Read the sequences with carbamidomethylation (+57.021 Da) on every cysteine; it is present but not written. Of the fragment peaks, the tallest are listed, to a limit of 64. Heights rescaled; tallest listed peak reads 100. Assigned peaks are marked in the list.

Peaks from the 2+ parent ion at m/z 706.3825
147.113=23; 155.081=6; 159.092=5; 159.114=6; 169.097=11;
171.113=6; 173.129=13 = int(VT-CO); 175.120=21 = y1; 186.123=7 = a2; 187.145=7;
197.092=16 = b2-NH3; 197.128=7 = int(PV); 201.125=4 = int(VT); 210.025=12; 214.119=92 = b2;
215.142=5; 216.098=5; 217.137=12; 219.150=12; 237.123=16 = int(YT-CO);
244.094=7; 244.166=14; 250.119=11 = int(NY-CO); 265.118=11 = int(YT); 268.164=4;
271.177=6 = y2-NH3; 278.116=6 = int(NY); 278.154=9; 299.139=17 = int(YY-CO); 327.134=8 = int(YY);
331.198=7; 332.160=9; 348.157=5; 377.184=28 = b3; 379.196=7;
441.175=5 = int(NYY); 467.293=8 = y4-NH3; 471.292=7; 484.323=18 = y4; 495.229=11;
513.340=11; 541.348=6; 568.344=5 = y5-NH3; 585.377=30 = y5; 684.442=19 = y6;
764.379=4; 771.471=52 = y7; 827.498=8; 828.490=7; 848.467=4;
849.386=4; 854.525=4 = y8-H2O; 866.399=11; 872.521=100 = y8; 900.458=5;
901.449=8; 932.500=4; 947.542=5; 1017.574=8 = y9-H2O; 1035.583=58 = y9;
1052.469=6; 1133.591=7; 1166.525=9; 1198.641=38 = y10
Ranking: {"VNYYTSVTPVLR": "confident, 99%"}
Modifications: none
Chemical formula: C65H102N16O19
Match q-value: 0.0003
Species: Homo sapiens
Neutral mass: 1410.750 Da
Peptide ends: one end was not made by the enzyme
Residues the ladder does not order: V1-N2, P9-L11

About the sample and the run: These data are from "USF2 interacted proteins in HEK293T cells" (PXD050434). The sample derives from Homo sapiens. Sample conditions: strain: HEK293T; material: cells; genotype: overexpression of GFP-USF2; treatment: GFP-Trap pull-down (bait GFP-USF2); extract: GFP-Trap eluate. Protease for the digest: trypsin. Which instrument and fragmentation? Orbitrap Exploris 240 and HCD.